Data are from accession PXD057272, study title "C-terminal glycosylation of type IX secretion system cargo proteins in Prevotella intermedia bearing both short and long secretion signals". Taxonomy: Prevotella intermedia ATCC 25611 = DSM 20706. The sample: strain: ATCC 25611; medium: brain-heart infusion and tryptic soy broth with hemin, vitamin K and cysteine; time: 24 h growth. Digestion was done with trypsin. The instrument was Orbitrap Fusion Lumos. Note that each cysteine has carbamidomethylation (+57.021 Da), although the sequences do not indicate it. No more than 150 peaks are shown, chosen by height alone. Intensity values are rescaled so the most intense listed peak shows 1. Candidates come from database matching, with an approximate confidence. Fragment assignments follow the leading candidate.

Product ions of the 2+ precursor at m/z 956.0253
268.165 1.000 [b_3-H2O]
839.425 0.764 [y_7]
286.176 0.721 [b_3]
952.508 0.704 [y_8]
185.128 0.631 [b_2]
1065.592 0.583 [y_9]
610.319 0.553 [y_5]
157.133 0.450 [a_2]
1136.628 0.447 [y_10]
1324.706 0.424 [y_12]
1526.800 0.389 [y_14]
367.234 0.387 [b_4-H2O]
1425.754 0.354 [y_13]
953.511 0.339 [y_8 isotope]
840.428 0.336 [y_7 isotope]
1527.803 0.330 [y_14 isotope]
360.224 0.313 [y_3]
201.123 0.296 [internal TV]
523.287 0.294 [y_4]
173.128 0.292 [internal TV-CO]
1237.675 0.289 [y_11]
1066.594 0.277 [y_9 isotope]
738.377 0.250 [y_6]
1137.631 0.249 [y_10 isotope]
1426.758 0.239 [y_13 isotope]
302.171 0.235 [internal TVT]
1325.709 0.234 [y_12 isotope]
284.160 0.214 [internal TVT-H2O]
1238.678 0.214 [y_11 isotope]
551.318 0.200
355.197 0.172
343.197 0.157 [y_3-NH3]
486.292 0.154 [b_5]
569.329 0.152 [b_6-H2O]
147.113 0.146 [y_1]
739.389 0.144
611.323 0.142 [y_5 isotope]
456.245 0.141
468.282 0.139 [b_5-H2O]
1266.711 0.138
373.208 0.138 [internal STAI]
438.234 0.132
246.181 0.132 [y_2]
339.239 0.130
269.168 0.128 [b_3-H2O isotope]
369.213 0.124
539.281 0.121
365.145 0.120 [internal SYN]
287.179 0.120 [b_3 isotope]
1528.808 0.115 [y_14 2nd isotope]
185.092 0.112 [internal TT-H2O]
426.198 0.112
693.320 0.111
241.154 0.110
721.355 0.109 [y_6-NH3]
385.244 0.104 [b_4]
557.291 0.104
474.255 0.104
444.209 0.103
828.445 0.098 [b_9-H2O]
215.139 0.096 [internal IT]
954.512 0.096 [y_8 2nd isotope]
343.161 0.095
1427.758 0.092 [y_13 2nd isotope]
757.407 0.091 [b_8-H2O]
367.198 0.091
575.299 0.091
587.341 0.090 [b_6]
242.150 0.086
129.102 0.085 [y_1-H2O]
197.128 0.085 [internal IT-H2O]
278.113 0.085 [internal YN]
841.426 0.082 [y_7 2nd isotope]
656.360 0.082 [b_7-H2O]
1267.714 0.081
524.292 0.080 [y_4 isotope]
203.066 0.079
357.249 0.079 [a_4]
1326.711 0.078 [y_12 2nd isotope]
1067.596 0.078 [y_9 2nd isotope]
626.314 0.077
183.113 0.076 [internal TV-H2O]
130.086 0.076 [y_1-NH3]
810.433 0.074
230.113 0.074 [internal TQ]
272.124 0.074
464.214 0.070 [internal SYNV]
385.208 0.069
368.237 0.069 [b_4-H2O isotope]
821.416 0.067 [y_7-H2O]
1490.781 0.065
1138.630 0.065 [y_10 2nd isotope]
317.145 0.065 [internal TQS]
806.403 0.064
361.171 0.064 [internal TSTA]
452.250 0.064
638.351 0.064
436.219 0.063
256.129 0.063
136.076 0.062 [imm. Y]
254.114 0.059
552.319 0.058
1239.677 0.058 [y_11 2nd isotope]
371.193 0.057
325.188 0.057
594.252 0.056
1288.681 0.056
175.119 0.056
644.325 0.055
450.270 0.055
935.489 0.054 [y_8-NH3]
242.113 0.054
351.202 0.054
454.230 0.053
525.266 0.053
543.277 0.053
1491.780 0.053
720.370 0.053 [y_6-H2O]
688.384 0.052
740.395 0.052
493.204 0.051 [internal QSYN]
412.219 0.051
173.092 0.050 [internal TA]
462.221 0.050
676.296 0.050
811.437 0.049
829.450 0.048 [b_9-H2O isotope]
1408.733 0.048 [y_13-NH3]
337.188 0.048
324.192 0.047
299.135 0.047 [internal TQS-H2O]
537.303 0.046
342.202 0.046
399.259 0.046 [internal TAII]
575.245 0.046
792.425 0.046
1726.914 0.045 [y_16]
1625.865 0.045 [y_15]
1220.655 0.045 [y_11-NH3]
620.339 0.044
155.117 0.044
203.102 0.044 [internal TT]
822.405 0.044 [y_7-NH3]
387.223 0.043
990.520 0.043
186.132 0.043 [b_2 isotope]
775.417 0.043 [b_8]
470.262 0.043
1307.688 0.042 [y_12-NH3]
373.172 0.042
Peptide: AITVTTSTAIITQSYNVK [near certain, 99%]
Elemental formula: C84H143N21O29 | Calculated monoisotopic mass: 1910.0361 Da | Intensity explained: 77% | Bond coverage: 16 of 17 | Order not fixed by the main ion series: A1-I2